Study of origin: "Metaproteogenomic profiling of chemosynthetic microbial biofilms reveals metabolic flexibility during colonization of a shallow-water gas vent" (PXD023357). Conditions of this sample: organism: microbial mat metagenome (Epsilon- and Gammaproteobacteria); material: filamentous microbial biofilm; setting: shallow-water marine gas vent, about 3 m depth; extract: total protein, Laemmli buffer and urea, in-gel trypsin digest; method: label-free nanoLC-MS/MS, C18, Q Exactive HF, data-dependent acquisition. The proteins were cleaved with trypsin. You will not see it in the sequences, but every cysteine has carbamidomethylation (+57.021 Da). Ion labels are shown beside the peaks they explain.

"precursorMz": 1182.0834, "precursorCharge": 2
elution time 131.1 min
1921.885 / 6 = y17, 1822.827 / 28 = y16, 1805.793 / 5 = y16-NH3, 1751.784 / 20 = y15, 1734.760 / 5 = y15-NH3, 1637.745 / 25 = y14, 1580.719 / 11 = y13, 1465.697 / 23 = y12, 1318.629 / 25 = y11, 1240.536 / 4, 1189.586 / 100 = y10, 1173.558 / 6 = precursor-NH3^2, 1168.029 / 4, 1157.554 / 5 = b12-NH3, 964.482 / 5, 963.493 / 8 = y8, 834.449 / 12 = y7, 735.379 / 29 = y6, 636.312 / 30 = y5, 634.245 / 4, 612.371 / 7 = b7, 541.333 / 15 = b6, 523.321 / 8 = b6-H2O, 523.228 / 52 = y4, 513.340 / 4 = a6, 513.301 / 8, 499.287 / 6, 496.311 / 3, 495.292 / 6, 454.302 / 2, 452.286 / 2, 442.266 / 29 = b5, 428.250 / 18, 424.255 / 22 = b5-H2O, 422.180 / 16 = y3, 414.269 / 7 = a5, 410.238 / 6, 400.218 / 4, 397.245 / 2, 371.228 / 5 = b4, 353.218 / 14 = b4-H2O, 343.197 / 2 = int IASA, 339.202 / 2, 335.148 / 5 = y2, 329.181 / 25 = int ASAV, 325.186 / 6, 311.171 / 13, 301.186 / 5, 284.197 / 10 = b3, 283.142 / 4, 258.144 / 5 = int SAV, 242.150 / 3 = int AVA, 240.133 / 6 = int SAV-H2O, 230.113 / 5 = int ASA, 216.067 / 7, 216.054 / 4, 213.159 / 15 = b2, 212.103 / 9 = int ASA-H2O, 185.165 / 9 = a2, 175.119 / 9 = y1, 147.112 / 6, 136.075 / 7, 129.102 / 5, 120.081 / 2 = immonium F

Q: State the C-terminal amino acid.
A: The residue is arginine (R).

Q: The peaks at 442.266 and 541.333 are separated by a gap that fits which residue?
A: For a gap of 99.067, the match is valine (V), with residue mass 99.068.

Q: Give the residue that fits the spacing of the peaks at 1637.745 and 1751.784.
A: Gap of 114.039 observed, consistent with residue mass 114.043 for asparagine (N).

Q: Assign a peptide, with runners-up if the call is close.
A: VIASAVANGDFEPEEVVITSCR
Confidence: 99%
Lower-ranked matches: none found

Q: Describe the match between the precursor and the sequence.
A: Theoretical m/z = 1182.0810, thus error = +2.0 ppm.